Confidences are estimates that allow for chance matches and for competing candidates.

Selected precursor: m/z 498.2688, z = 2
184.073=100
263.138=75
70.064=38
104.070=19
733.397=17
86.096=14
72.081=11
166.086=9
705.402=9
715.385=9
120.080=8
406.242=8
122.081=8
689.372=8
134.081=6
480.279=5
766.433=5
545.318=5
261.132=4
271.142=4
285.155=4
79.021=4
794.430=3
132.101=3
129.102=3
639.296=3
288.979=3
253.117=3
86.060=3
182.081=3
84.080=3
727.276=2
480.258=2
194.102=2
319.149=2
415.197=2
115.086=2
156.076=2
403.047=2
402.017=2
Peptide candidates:
1) AARFVSTPF (90%)
Modifications: none
Monoisotopic mass: 994.5236 Da
Cleavages seen: 3 of 8
Source protein: Mitotic checkpoint serine/threonine-protein kinase BUB1 beta (BUB1B, O60566)
Residues: 614-622
Species: Homo sapiens
Observed mass: 994.523 Da
Assigned peaks: 166.086 -> y1; 263.138 -> y2; 545.318 -> b5; 733.397 -> b7; 715.385 -> b7-18; 115.086 -> a2; 705.402 -> a7; 70.064 -> immonium P; 72.081 -> immonium V; 120.080 -> immonium F

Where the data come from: The study's record names Homo sapiens and Human immunodeficiency virus 1. Conditions of this sample: strain: CD4.221-C*12:02; material: B lymphoblastoid cells; treatment: HIV-1 NL4-3 infection; genotype: virus wild type; time: 3 days post infection; extract: HLA class I peptides (W6/32 immunoprecipitation); fraction: even fraction pool. Measurement was carried out with no protease digestion. Recorded on Q Exactive HF.